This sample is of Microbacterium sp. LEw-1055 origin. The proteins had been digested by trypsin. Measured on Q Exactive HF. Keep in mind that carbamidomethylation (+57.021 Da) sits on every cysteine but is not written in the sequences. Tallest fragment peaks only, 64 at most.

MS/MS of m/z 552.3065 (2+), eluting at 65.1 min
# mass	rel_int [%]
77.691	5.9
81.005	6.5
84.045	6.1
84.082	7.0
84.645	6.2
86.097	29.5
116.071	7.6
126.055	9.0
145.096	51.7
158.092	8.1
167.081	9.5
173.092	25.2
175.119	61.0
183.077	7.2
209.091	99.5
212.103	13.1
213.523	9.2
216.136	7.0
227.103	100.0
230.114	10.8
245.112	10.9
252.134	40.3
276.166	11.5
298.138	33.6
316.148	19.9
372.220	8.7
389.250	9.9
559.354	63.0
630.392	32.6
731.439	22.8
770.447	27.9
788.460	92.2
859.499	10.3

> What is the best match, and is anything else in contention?
  (+42.01)-TTAGTAGLLTR (prob. 0.99)

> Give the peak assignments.
- 86.097: L/I immonium
- 116.071: a1
- 145.096: internal-TA-CO
- 158.092: y1-NH3
- 173.092: internal-TA
- 175.119: y1
- 212.103: internal-TAG-H2O
- 227.103: b2-H2O
- 230.114: internal-TAG
- 245.112: b2
- 276.166: y2
- 298.138: b3-H2O
- 316.148: b3
- 372.220: y3-NH3
- 389.250: y3
- 559.354: y5
- 630.392: y6
- 731.439: y7
- 770.447: y8-H2O
- 788.460: y8
- 859.499: y9

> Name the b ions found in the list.
b2 and b3.

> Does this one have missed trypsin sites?
Zero missed sites.